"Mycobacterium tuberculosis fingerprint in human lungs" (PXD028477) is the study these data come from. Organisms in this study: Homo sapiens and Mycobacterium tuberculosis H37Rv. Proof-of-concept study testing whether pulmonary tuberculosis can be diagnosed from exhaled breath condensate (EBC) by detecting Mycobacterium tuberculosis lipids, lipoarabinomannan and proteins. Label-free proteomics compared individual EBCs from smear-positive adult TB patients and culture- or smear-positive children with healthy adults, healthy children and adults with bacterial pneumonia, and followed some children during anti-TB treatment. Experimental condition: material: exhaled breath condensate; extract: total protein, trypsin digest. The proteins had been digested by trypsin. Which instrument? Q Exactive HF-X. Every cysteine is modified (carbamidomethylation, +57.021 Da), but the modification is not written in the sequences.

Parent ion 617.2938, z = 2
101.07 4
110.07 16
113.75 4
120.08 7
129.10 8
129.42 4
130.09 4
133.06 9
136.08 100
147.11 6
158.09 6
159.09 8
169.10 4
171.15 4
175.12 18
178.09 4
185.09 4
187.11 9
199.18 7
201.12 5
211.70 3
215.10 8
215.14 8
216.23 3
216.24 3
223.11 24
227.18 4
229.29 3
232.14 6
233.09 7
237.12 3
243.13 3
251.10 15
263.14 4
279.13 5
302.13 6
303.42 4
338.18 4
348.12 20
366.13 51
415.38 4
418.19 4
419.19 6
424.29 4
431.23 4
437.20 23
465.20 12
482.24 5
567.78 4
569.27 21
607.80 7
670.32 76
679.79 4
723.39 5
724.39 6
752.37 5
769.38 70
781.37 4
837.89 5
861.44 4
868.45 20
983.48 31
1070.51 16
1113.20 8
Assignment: YSDVVTSSYGR - very strong
Calculated mass: 1232.5673 Da; Error: +4.6 ppm; Bond coverage: 9 of 10; From protein: Uncharacterized protein Rv2569c (Rv2569c, P9WL93); Residues: 27-37; Organism: Mycobacterium tuberculosis
Peak labels:
175.12 y1 +R
232.14 y2 +G
482.24 y4 +SY
569.27 y5 +S
670.32 y6 +T
769.38 y7 +V
868.45 y8 +V
983.48 y9 +D
1070.51 y10 +S
251.10 b2 +YS
366.13 b3 +D
465.20 b4 +V
158.09 y1-NH3
233.09 b2-H2O
348.12 b3-H2O
223.11 a2
437.20 a4
187.11 int(DV-CO)
201.12 int(VT)
215.10 int(DV)
302.13 int(SDV)
136.08 immonium Y